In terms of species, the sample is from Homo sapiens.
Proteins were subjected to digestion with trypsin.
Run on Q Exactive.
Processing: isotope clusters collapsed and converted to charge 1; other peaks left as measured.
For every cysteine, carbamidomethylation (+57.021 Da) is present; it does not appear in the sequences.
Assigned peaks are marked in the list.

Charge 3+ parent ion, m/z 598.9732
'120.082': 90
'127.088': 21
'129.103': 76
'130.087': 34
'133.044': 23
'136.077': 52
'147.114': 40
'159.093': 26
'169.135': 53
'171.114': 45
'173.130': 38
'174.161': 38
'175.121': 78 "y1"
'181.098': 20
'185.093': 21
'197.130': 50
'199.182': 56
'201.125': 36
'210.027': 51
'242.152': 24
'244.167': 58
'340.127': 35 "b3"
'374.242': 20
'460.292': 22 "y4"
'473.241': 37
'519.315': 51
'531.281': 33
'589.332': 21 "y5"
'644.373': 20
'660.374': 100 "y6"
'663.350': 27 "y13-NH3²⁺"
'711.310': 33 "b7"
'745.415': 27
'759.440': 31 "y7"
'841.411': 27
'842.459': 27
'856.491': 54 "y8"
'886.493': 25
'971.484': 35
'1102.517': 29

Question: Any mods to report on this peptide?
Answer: No, none.

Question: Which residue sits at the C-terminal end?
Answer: R, arginine.

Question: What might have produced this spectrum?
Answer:
- DSHLSNGLDPVAETAIR - confident

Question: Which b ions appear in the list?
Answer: b3 and b7.

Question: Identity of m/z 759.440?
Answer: Ion: y7. m/z: 759.440. Corresponds to the last 7 residues (VAETAIR), charge 1+.

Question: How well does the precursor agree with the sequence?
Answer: m/z calculated: 598.9709. Resulting error: +3.9 ppm.

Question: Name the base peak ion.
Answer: Peak m/z 660.374 -> y6: the last 6 residues (AETAIR), charge 1+.